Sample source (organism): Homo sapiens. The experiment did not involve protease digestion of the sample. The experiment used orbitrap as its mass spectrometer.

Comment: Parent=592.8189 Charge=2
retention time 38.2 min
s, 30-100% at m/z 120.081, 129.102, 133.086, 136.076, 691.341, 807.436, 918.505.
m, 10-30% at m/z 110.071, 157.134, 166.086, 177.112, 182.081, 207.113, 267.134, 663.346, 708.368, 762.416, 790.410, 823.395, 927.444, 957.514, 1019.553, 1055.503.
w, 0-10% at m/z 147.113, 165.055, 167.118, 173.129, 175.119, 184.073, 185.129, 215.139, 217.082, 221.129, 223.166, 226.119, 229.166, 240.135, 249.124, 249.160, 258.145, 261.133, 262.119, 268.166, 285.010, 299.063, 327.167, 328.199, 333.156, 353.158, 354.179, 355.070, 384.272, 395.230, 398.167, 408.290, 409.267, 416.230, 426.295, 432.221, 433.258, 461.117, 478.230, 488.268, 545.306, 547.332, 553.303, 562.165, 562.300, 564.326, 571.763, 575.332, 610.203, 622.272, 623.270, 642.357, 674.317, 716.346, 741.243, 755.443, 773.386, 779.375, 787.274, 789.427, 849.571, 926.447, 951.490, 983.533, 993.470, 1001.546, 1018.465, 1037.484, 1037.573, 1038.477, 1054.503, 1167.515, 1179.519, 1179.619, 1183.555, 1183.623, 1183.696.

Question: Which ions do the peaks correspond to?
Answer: 166.09 y(1) | 267.13 y(2) | 395.23 y(3) | 433.26 b(3) | 562.30 b(4) | 691.34 b(5) | 790.41 b(6) | 918.51 b(7) | 1019.55 b(8) | 249.12 y(2)-18 | 416.23 b(3)-17 | 674.32 b(5)-17 | 773.39 b(6)-17 | 1001.55 b(8)-18 | 249.16 a(2) | 663.35 a(5) | 762.42 a(6) | 120.08 F immonium | 136.08 Y immonium

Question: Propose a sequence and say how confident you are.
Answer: YLREEVKTF - 0.99

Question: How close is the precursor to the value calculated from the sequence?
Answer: The theoretical m/z is 592.8191, which gives an error of -0.4 ppm.